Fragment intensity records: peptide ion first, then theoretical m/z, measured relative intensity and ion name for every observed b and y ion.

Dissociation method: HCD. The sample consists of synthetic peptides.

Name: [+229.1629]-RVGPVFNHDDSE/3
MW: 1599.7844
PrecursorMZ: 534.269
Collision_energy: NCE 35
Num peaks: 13
148.060 12 y_1
193.639 2 b_1++
235.092 11 y_2
271.684 3 b_3++
369.745 5 b_5++
443.279 9 b_6++
500.301 100 b_7++
568.830 14 b_8++
626.343 16 b_9++
683.857 18 b_10++
727.373 3 b_11++
885.551 3 b_6
999.594 6 b_7

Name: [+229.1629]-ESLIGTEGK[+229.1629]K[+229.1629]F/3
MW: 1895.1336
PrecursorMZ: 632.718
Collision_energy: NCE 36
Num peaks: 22
166.086 8 y_1
359.213 50 b_1
446.245 42 b_2
469.315 50 y_4++
523.344 25 y_2
533.837 17 y_5++
559.329 100 b_3
584.361 33 y_6++
612.871 58 y_7++
669.413 50 y_8++
672.413 50 b_4
687.406 17 b_9++
725.955 17 y_9++
729.434 17 b_5
769.471 67 y_10++
830.482 17 b_6
937.624 8 y_4
959.525 25 b_7
1066.666 25 y_5
1167.714 8 y_6
1224.735 42 y_7
1337.819 17 y_8

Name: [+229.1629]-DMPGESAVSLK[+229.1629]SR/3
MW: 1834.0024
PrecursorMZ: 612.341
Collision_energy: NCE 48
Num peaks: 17
175.119 29 y_1
262.151 7 y_2
345.197 100 b_1
410.266 2 y_5++
476.238 48 b_2
495.319 2 y_7++
573.290 4 b_3
619.409 2 y_3
630.312 22 b_4
680.393 8 y_11++
732.493 3 y_4
759.354 18 b_5
819.525 9 y_5
846.386 10 b_6
917.424 4 b_7
989.630 2 y_7
1076.662 4 y_8

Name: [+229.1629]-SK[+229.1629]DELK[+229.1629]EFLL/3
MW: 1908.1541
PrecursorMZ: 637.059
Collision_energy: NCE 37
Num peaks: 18
132.102 4 y_1
245.186 7 y_2
317.202 5 b_1
337.734 5 b_2++
395.247 100 b_3++
459.768 31 b_4++
516.310 10 b_5++
694.939 7 b_6++
759.461 13 b_7++
789.487 7 b_3
796.987 14 y_9++
832.995 12 b_8++
889.537 2 b_9++
918.530 2 b_4
991.639 6 y_6
1031.614 1 b_5
1120.682 14 y_7
1235.708 2 y_8

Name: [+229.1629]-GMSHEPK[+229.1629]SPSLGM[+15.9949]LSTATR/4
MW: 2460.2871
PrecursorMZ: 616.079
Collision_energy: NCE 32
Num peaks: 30
175.119 17 y_1
321.665 75 b_4++
347.204 8 y_3
386.186 100 b_5++
398.205 8 y_7++
409.230 8 b_7+++
438.241 25 b_8+++
448.251 25 y_4
499.603 25 b_10+++
505.264 25 b_3
535.283 92 y_5
537.297 33 b_11+++
556.304 67 b_12+++
575.300 8 y_11++
605.316 92 b_13+++
607.331 25 y_15+++
613.342 17 b_7++
642.323 33 b_4
643.011 25 b_14+++
648.367 67 y_6
656.858 17 b_8++
748.900 17 b_10++
771.366 25 b_5
795.403 8 y_7
805.442 25 b_11++
833.953 25 b_12++
845.972 100 y_14++
852.424 33 y_8
907.471 17 b_13++
965.508 17 y_9

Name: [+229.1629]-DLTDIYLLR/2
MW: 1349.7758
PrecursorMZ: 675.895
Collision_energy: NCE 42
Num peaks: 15
175.119 54 y_1
288.203 6 y_2
345.197 32 b_1
401.287 4 y_3
458.281 10 b_2
559.329 7 b_3
564.350 5 y_4
674.356 100 b_4
677.434 40 y_5
787.440 40 b_5
792.461 4 y_6
893.509 4 y_7
950.503 21 b_6
1006.593 14 y_8
1063.587 4 b_7

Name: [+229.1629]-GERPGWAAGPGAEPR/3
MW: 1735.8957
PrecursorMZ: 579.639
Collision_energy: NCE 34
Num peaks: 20
175.119 11 y_1
272.172 95 y_2
286.671 5 b_3++
313.666 5 y_6++
342.177 2 y_7++
492.267 2 b_7++
527.785 2 b_8++
529.273 2 y_5
556.296 5 b_9++
572.335 2 b_3
626.326 5 y_6
633.333 12 b_11++
661.342 2 y_13++
668.852 26 b_12++
683.347 7 y_7
733.373 100 b_13++
754.384 9 y_8
781.899 2 b_14++
825.421 5 y_9
1165.575 4 y_12

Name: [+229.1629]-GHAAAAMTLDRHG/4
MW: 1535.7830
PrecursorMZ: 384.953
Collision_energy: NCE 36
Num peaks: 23
185.103 2 y_3++
212.629 37 b_2++
213.098 15 y_2
248.147 45 b_3++
283.666 78 b_4++
287.192 17 b_1
299.159 3 y_5++
319.185 100 b_5++
349.683 3 y_6++
354.703 27 b_6++
369.199 23 y_3
415.203 3 y_7++
424.251 55 b_2
450.721 2 y_8++
484.226 31 y_4
495.288 8 b_3
566.325 10 b_4
597.310 21 y_5
637.362 11 b_5
698.358 27 y_6
708.399 8 b_6
829.398 6 y_7
900.436 4 y_8

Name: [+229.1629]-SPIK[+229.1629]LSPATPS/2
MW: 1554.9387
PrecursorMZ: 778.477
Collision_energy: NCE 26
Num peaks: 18
203.103 12 y_2
304.150 4 y_3
317.202 8 b_1
472.240 6 y_5
499.344 4 b_5++
527.339 1 b_3
542.860 15 b_6++
559.272 2 y_6
626.905 21 b_8++
677.429 100 b_9++
725.955 1 b_10++
884.597 2 b_4
997.681 4 b_5
1029.614 1 y_8
1084.713 10 b_6
1239.751 6 y_10
1252.803 3 b_8
1353.851 7 b_9

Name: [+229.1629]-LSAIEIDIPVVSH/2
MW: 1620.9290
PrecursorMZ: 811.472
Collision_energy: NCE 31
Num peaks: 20
156.077 56 y_1
243.109 71 y_2
342.177 28 y_3
343.254 8 b_1
430.286 5 b_2
441.246 1 y_4
501.323 10 b_3
538.298 42 y_5
614.407 17 b_4
651.382 13 y_6
743.450 28 b_5
766.409 2 y_7
856.534 14 b_6
879.493 1 y_8
971.561 100 b_7
1084.645 75 b_8
1181.698 5 b_9
1280.766 13 b_10
1379.835 7 b_11
1466.867 4 b_12

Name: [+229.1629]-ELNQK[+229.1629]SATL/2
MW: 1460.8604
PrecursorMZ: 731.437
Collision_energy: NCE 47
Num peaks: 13
132.102 1 y_1
233.150 2 y_2
359.213 100 b_1
472.297 27 b_2
536.332 5 b_5++
579.848 6 b_6++
586.340 28 b_3
615.366 2 b_7++
714.398 16 b_4
748.477 5 y_5
876.535 2 y_6
990.578 3 y_7
1103.662 1 y_8